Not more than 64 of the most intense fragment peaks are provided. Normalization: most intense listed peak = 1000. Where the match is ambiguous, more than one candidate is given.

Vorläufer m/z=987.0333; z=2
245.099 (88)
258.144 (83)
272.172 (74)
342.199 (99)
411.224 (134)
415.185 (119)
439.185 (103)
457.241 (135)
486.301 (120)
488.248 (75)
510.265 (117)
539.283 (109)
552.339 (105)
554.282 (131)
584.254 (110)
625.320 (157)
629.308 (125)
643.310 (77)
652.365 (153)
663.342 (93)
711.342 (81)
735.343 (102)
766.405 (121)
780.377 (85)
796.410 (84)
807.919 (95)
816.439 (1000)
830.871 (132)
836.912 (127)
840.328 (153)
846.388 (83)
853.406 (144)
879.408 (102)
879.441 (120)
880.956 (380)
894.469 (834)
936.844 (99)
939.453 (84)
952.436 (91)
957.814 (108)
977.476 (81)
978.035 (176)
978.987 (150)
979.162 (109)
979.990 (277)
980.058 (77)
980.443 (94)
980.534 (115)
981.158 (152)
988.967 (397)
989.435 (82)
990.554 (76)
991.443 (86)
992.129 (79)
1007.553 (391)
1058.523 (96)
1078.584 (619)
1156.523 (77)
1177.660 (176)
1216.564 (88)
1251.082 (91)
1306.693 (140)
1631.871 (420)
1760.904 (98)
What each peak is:
- 816.439: y14 2+
- 894.469: y7
- 1078.584: y9
- 1631.871: y14
- 1007.553: y8
- 880.956: y15 2+
- 1177.660: y10
- 978.035: precursor-H2O 2+
- 625.320: int. PIDEVA
- 652.365: y5
- 1306.693: y11
- 457.241: int. NLQT
- 411.224: y3
- 554.282: int. PIDEV
- 766.405: y6
- 415.185: int. DEVA
- 539.283: y4
- 552.339: b5
- 342.199: b3
- 1760.904: y15
- 807.919: y14-NH3 2+
- 796.410: b7
Interpretation: LVEPIDEVAIQNLQTYK
Est. probability: 99%
Modifications: none | Monoisotopic mass: 1972.0517 Da | Share of listed intensity explained: 55%

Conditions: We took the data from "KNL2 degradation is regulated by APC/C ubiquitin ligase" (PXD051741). The sample was obtained from Arabidopsis thaliana. Recorded for this sample: extract: IgG bead affinity purification, in-gel tryptic digest. The proteins underwent trypsin digestion. The measurements were made on maXis.